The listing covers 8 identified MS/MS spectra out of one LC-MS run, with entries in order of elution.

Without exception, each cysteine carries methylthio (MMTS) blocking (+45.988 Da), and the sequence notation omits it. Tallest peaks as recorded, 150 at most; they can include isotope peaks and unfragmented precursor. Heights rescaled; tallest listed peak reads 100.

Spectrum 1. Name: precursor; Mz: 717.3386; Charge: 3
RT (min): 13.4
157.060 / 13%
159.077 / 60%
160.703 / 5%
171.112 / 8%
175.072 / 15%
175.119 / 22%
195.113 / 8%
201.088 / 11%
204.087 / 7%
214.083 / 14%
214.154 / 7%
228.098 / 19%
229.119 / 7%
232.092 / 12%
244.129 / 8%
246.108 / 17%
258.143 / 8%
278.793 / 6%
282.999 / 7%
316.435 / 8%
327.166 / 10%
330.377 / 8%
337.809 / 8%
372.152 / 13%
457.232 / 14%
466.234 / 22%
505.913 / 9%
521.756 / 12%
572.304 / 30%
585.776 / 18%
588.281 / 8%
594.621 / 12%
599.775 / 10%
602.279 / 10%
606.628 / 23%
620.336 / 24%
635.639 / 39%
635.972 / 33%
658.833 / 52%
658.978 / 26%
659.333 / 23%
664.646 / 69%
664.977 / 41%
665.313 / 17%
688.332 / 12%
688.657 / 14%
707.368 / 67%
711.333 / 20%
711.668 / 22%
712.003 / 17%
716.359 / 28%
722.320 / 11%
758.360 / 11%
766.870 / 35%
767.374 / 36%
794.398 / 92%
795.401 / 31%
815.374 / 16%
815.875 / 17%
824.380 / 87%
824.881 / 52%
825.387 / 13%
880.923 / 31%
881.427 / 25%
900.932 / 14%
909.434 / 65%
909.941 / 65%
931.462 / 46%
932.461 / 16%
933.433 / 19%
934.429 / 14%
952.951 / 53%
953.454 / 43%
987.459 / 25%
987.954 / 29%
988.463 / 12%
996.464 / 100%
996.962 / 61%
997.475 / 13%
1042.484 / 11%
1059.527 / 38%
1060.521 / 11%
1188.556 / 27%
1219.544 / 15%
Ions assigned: {"175.119": "y1", "620.336": "y6", "707.368": "y7", "794.398": "y8", "931.462": "y9", "466.234": "y9^2", "1059.527": "y10", "1188.556": "y11", "658.833": "y12^2", "766.870": "y14^2", "824.380": "y15^2", "880.923": "y16^2", "909.434": "y17^2", "952.951": "y18^2", "635.639": "y18^3", "996.464": "y19^2", "664.646": "y19^3", "159.077": "b2", "246.108": "b3", "1219.544": "b12", "722.320": "b14^2", "457.232": "y9-18^2", "1042.484": "y10-17", "585.776": "y11-18^2", "758.360": "y14-17^2", "815.374": "y15-18^2", "987.459": "y19-18^2", "228.098": "b3-18", "372.152": "b5-18", "711.333": "precursor-18^3", "157.060": "internal SS-18", "171.112": "internal GL", "175.072": "internal SS", "214.083": "internal SSG-18", "229.119": "internal LD", "232.092": "internal SSG", "244.129": "internal DK", "258.143": "internal KE", "635.972": "y18^3 13C", "659.333": "y12^2 13C", "664.977": "y19^3 13C", "665.313": "y19^3 13C2", "711.668": "precursor-18^3 13C", "712.003": "precursor-18^3 13C2", "767.374": "y14^2 13C", "795.401": "y8 13C", "815.875": "y15-18^2 13C", "824.881": "y15^2 13C", "825.387": "y15^2 13C2", "881.427": "y16^2 13C", "909.941": "y17^2 13C", "932.461": "y9 13C", "953.454": "y18^2 13C", "987.954": "y19-18^2 13C", "988.463": "y19-18^2 13C2", "996.962": "y19^2 13C"}
Top hit: SASSGLDTDKEQHSSGTSSLR
P(correct): 99%

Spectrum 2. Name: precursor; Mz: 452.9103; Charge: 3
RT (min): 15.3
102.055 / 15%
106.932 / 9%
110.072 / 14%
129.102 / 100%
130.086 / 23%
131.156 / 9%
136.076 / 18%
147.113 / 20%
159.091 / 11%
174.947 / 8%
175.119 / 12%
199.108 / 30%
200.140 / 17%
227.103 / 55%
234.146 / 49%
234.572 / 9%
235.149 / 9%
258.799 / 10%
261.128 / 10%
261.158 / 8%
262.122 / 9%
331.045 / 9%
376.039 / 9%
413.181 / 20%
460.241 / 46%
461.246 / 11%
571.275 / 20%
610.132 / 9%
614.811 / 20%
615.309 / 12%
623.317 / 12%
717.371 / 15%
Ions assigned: {"147.113": "y1", "234.146": "y2", "460.241": "y4", "717.371": "y6", "614.811": "y10^2", "129.102": "y1-18", "130.086": "y1-17", "571.275": "y5-18", "623.317": "b5-17", "413.181": "internal PEW", "102.055": "immonium E", "159.091": "immonium W", "235.149": "y2 13C", "461.246": "y4 13C", "615.309": "y10^2 13C"}
Top hit: KPEWVKEPESK
P(correct): 99%

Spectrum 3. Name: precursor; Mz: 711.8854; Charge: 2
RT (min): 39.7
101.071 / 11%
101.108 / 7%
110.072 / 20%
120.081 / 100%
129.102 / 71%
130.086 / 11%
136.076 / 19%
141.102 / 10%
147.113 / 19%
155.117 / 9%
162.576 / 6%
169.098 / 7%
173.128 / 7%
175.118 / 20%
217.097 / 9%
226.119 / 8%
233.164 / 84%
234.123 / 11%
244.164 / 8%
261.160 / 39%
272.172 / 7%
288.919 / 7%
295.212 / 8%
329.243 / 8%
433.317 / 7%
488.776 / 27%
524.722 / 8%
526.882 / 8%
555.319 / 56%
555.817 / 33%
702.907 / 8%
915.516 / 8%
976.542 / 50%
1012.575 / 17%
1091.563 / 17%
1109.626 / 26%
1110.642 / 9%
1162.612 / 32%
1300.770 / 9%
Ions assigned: {"147.113": "y1", "976.542": "y8", "488.776": "y8^2", "1091.563": "y9", "1162.612": "y10", "261.160": "b2", "129.102": "y1-18", "130.086": "y1-17", "233.164": "a2", "101.108": "immonium K", "120.081": "immonium F"}
Top hit: FLADPNLEFTKK
P(correct): 90%

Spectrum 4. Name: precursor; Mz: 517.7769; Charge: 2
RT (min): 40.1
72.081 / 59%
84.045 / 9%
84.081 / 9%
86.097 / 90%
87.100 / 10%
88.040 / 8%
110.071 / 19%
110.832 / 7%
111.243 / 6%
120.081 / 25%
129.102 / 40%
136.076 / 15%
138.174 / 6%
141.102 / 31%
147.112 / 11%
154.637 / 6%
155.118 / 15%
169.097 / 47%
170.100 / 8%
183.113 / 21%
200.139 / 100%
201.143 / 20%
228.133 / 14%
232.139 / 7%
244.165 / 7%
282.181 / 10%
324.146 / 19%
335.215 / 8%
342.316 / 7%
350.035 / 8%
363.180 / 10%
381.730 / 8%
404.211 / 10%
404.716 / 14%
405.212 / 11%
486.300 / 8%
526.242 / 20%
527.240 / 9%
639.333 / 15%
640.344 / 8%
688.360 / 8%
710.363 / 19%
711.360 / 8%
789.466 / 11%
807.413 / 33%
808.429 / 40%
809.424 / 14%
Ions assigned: {"232.139": "y2", "363.180": "y3", "526.242": "y4", "710.363": "y6", "807.413": "y7", "404.211": "y7^2", "228.133": "b2", "200.139": "a2", "141.102": "internal PA-28", "169.097": "internal PA", "282.181": "internal LPA", "86.097": "immonium L/I", "136.076": "immonium Y", "87.100": "immonium L/I 13C", "170.100": "internal PA 13C", "201.143": "a2 13C", "527.240": "y4 13C", "711.360": "y6 13C"}
Top hit: NLPAIYMGR
P(correct): 99%

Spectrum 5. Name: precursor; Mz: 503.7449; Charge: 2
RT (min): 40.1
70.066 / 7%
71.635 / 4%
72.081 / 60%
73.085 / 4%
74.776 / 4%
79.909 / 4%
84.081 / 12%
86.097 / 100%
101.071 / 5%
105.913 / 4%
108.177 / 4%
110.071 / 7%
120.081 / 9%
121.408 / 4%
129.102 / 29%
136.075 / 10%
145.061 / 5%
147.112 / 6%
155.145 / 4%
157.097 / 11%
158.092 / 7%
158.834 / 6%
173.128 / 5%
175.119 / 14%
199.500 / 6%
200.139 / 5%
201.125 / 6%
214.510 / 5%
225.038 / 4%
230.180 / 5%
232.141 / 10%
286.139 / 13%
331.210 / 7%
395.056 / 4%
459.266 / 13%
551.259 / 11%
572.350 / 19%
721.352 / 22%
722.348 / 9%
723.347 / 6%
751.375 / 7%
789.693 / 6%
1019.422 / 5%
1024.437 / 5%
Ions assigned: {"175.119": "y1", "232.141": "y2", "331.210": "y3", "459.266": "y4", "572.350": "y5", "721.352": "y6", "286.139": "b3", "158.092": "y1-17", "145.061": "a2", "129.102": "internal VG-28", "157.097": "internal VG", "72.081": "immonium V", "86.097": "immonium L/I", "101.071": "immonium Q", "73.085": "immonium V 13C"}
Top hit: GDLCIQVGR
P(correct): 99%

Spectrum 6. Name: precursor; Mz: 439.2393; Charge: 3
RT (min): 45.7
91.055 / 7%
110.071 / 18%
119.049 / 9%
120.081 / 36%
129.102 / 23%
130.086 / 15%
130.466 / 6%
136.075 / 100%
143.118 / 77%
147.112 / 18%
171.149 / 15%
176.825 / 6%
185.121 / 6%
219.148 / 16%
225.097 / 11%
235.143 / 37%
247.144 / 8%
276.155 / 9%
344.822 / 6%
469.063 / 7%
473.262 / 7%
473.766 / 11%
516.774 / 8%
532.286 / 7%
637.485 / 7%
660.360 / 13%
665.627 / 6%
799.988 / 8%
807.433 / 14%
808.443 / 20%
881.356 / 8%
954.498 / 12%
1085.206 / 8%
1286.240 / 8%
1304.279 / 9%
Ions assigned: {"147.112": "y1", "276.155": "y2", "660.360": "y5", "807.433": "y6", "954.498": "y7", "129.102": "y1-18", "130.086": "y1-17", "235.143": "a2", "219.148": "internal VF-28", "247.144": "internal VF", "532.286": "internal FIRD", "120.081": "immonium F", "136.075": "immonium Y"}
Top hit: YVVFFIRDEK
P(correct): 99%

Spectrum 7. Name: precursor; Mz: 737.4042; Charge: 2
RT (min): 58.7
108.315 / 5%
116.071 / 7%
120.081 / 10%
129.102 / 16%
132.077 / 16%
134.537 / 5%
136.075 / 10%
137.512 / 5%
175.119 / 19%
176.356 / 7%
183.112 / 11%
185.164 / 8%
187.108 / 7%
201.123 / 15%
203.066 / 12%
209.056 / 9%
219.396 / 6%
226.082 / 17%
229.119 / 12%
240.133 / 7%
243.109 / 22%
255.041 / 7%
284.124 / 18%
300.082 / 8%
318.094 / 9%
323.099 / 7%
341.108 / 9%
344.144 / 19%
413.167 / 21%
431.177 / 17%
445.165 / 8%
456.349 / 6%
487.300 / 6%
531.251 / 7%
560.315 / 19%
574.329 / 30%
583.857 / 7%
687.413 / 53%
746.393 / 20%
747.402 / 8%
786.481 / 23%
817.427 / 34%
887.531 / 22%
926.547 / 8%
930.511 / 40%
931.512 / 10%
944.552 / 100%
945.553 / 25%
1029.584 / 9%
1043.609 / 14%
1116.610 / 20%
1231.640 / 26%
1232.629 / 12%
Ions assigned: {"175.119": "y1", "487.300": "y4", "574.329": "y5", "687.413": "y6", "786.481": "y7", "887.531": "y8", "944.552": "y9", "1043.609": "y10", "229.119": "b2", "344.144": "b3", "431.177": "b4", "926.547": "y9-18", "413.167": "b4-18", "201.123": "a2", "187.108": "internal SV", "203.066": "internal DS", "300.082": "internal DDS-18", "318.094": "internal DDS", "945.553": "y9 13C"}
Top hit: LDDSVGTVISALQR
P(correct): 90%
Probable second peptide in the scan: NQDSVLAWVTNAR [z=2] - b2 243.109, b4 445.165, y5 560.315, y6 746.393, y7 817.427, y8 930.511, y9 1029.584, y10 1116.610, y11 1231.640

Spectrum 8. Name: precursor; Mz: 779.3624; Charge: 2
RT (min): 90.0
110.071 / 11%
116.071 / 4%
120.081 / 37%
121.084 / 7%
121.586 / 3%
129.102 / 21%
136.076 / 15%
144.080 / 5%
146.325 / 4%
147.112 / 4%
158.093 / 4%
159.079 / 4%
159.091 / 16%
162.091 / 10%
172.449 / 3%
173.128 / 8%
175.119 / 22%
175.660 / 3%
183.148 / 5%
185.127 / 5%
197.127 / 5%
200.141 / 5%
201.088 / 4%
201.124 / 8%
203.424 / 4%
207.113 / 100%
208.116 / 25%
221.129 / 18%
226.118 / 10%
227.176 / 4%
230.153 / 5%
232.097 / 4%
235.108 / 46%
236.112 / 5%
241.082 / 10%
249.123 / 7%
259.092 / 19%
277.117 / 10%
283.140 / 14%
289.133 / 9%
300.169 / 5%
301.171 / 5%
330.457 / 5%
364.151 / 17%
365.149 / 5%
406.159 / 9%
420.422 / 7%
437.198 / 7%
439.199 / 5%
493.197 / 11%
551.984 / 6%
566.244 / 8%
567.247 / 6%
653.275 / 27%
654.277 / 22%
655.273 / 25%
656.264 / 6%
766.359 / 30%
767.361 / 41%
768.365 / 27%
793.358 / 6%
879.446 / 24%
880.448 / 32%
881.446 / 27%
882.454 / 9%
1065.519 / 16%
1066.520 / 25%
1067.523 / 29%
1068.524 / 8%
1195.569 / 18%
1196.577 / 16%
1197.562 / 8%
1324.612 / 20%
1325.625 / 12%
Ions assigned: {"175.119": "y1", "437.198": "y3", "566.244": "y4", "653.275": "y5", "766.359": "y6", "879.446": "y7", "1065.519": "y8", "235.108": "b2", "364.151": "b3", "493.197": "b4", "158.093": "y1-17", "289.133": "y2-17", "207.113": "a2", "173.128": "internal LS-28", "201.124": "internal LS", "227.176": "internal LL", "241.082": "internal EE-18", "249.123": "internal FE-28", "259.092": "internal EE", "277.117": "internal FE", "300.169": "internal WL", "406.159": "internal FEE", "120.081": "immonium F", "159.091": "immonium W", "121.084": "immonium F 13C", "208.116": "a2 13C", "236.112": "b2 13C", "654.277": "y5 13C"}
Top hit: SFEEWLLSEMMR
P(correct): 90%

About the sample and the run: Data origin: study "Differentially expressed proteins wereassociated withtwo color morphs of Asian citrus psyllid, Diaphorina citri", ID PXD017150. The sample originates from Diaphorina citri. The study compares protein profiles of blue and non-blue (gray and yellow) color morphs of the Asian citrus psyllid, which differ in flight capacity and in how efficiently they transmit the Huanglongbing-associated bacterium. It also asks how infection with that bacterium changes the abundance of immunity-related proteins in each morph. The peptides come from proteins digested with trypsin. MS instrument: Q Exactive.